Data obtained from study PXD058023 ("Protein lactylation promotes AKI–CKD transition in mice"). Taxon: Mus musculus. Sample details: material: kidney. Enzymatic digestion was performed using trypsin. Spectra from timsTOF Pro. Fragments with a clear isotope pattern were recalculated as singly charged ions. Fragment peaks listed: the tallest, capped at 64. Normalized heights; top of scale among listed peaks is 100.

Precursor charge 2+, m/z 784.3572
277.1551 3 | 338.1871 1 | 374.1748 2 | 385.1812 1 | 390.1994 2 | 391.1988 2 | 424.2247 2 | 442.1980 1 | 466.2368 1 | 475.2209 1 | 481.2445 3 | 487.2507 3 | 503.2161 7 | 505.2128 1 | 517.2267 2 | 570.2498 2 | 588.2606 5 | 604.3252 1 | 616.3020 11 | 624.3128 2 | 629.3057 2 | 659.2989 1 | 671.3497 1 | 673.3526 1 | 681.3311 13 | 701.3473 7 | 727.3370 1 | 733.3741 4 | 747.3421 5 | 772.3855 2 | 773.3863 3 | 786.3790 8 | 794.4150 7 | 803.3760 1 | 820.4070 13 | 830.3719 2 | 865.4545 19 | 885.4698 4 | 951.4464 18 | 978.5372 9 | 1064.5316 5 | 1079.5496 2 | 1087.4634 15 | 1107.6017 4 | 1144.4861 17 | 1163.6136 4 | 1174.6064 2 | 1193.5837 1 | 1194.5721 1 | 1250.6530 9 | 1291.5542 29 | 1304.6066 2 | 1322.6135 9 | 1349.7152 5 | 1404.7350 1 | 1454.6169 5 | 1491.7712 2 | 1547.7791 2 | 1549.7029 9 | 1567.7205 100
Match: LYFGPC(cam)NSYQYR (confidence 0.99)
Mods: carbamidomethylation on C6
Calculated monoisotopic mass: 1566.6925 Da
Error: +4.7 ppm
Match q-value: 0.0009
Neutral mass: 1566.700 Da
Order not fixed by the main ion series: P5-S8, Q10-R12
Peak annotations:
ion	m/z
b2	277.1551
b3	424.2247
y3	466.2368
b4	481.2445
y4	629.3057
y8	1087.4634
y9	1144.4861
y10	1291.5542
y11	1454.6169